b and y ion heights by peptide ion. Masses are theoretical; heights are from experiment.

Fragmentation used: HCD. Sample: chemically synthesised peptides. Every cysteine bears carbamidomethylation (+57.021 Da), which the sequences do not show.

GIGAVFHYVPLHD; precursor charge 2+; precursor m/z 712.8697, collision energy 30
171.113,130 (b2);
228.134,220 (b3);
271.104,999 (y2);
299.171,240 (b4);
384.188,80 (y3);
398.240,80 (b5);
440.719,120 (y7++);
481.241,889 (y4);
514.253,130 (y8++);
521.279,50 (b10++);
545.308,20 (b6);
563.788,60 (y9++);
580.309,180 (y5);
599.306,60 (y10++);
627.817,200 (y11++);
646.351,130 (b12++);
682.367,170 (b7);
743.372,170 (y6);
845.430,280 (b8);
880.431,190 (y7);
944.499,450 (b9);
1027.500,220 (y8);
1041.552,40 (b10);
1126.568,100 (y9);
1154.636,430 (b11);
1197.605,20 (y10);
1254.627,80 (y11)

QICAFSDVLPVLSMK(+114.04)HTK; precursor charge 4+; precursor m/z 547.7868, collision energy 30
147.113,80 (y1);
242.150,40 (b2);
248.160,50 (y2);
385.219,50 (y3);
385.550,150 (y9+++);
402.181,60 (b3);
473.218,140 (b4);
479.761,80 (y7++);
529.295,80 (y8++);
577.821,999 (y9++);
620.286,80 (b5);
627.357,50 (y4);
634.363,210 (y10++);
683.897,30 (y11++);
687.360,20 (y17+++);
741.411,60 (y12++);
758.398,40 (y5);
784.927,50 (y13++);
822.345,180 (b7);
845.430,210 (y6);
921.413,100 (b8);
958.514,240 (y7);
1057.582,50 (y8);
1154.635,90 (y9)

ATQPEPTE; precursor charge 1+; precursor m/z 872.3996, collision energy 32
249.108,130 (y2);
301.151,80 (b3);
346.161,999 (y3);
398.203,30 (b4);
475.203,30 (y4);
527.246,50 (b5);
572.256,300 (y5)

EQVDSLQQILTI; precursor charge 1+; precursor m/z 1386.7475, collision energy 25
258.108,40 (b2);
357.177,30 (b3);
472.204,30 (b4);
559.236,60 (b5);
587.376,60 (y5);
672.320,190 (b6);
715.435,120 (y6);
800.378,290 (b7);
928.437,639 (b8);
1041.521,999 (b9);
1154.605,410 (b10);
1255.653,160 (b11)

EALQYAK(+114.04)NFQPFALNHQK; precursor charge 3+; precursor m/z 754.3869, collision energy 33
147.113,50 (y1);
201.087,509 (b2);
275.171,70 (y2);
314.171,130 (b3);
412.230,240 (y3);
429.235,30 (y7++);
442.230,70 (b4);
477.761,170 (y8++);
526.273,230 (y4);
605.293,60 (b5);
639.357,160 (y5);
676.330,80 (b6);
710.394,290 (y6);
793.415,60 (y12++);
828.934,20 (y13++);
857.463,150 (y7);
910.466,50 (y14++);
918.468,20 (b7);
954.516,999 (y8);
974.495,20 (y15++);
1032.511,40 (b8);
1066.555,70 (y17++);
1082.574,40 (y9);
1229.643,80 (y10);
1343.686,60 (y11)

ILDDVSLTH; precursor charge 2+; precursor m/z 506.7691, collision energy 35
156.077,899 (y1);
227.175,290 (b2);
257.124,999 (y2);
370.208,250 (y3);
457.241,490 (y4);
556.309,240 (y5);
671.336,210 (y6);
786.363,809 (y7);
899.447,529 (y8)

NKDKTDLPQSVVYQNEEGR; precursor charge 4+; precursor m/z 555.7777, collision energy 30
175.119,100 (y1);
181.095,80 (y3++);
232.140,290 (y2);
361.183,440 (y3);
456.743,150 (b8++);
490.226,360 (y4);
520.772,120 (b9++);
547.267,200 (y9++);
564.288,420 (b10++);
604.269,999 (y5);
613.822,460 (b11++);
663.357,380 (b12++);
702.342,240 (b6);
703.339,210 (y12++);
732.327,210 (y6);
744.888,130 (b13++);
815.426,529 (b7);
895.390,160 (y7);
1040.537,70 (b9)

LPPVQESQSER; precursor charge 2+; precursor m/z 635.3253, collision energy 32
175.119,30 (y1);
211.144,110 (b2);
308.197,10 (b3);
530.257,120 (y9++);
578.783,999 (y10++);
606.284,40 (y5);
735.327,40 (y6);
863.385,110 (y7);
962.454,50 (y8);
1059.506,609 (y9);
1156.559,20 (y10)

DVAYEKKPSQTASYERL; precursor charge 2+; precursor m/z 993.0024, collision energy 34
215.103,300 (b2);
286.140,589 (b3);
288.203,80 (y2);
417.246,10 (y3);
449.203,90 (b4);
576.288,20 (y10++);
578.246,40 (b5);
580.309,20 (y4);
640.336,50 (y11++);
667.341,40 (y5);
704.383,60 (y12++);
738.378,40 (y6);
768.904,10 (y13++);
834.436,90 (b7);
839.426,50 (y7);
850.436,20 (y14++);
885.955,30 (y15++);
935.489,30 (y16++);
967.484,40 (y8);
1054.516,50 (y9);
1151.569,999 (y10);
1279.664,190 (y11);
1407.759,50 (y12);
1536.802,10 (y13)

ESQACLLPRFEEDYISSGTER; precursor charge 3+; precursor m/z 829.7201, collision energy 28
175.119,50 (y1);
217.082,20 (b2);
304.162,10 (y2);
345.140,50 (b3);
416.178,60 (b4);
462.231,40 (y4);
549.263,90 (y5);
576.208,20 (b5);
636.295,350 (y6);
689.292,30 (b6);
749.379,140 (y7);
794.866,50 (y13++);
802.376,30 (b7);
843.392,999 (y14++);
899.934,440 (y15++);
912.442,120 (y8);
956.476,390 (y16++);
1027.469,70 (y9);
1036.491,539 (y17++);
1072.010,460 (y18++);
1136.039,60 (y19++);
1156.512,30 (y10);
1179.555,20 (y20++);
1285.554,10 (y11);
1432.623,20 (y12);
1575.711,10 (b13)

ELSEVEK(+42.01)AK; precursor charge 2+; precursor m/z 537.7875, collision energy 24
147.113,150 (y1);
218.150,100 (y2);
243.134,300 (b2);
308.687,10 (y5++);
330.166,20 (b3);
388.255,150 (y3);
416.724,240 (y7++);
459.209,20 (b4);
473.266,20 (y8++);
517.298,729 (y4);
616.366,749 (y5);
745.409,250 (y6);
832.441,999 (y7);
928.462,10 (b8);
945.525,20 (y8)

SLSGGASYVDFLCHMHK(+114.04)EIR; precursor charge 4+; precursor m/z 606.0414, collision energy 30
175.119,120 (y1);
201.123,440 (b2);
288.155,40 (b3);
288.203,120 (y2);
417.246,60 (y3);
446.557,20 (y9+++);
495.580,30 (y10+++);
532.775,100 (y7++);
560.267,20 (b7);
566.945,30 (y12+++);
612.790,180 (y8++);
621.299,40 (y13+++);
650.310,80 (y14+++);
659.383,80 (y4);
669.332,240 (y9++);
673.989,30 (y15+++);
692.996,60 (y16+++);
711.988,80 (b18+++);
723.331,40 (b8);
741.014,30 (y18+++);
742.866,380 (y10++);
796.442,120 (y5);
800.380,999 (y11++);
849.914,779 (y12++);
927.483,70 (y6);
931.445,500 (y13++);
974.961,739 (y14++);
1010.480,80 (y15++);
1038.991,100 (y16++);
1064.542,70 (y7);
1067.501,50 (y17++);
1224.573,40 (y8)

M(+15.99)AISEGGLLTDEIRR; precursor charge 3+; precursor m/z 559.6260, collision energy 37
175.119,220 (y1);
219.080,310 (b2);
222.656,20 (y3++);
287.177,120 (y4++);
331.220,10 (y2);
332.164,200 (b3);
344.690,10 (y5++);
395.214,30 (y6++);
444.304,40 (y3);
451.756,60 (y7++);
508.298,40 (y8++);
536.809,60 (y9++);
565.320,460 (y10++);
573.347,130 (y4);
629.841,160 (y11++);
673.357,999 (y12++);
688.374,30 (y5);
729.899,350 (y13++);
765.418,120 (y14++);
789.421,40 (y6);
902.505,20 (y7)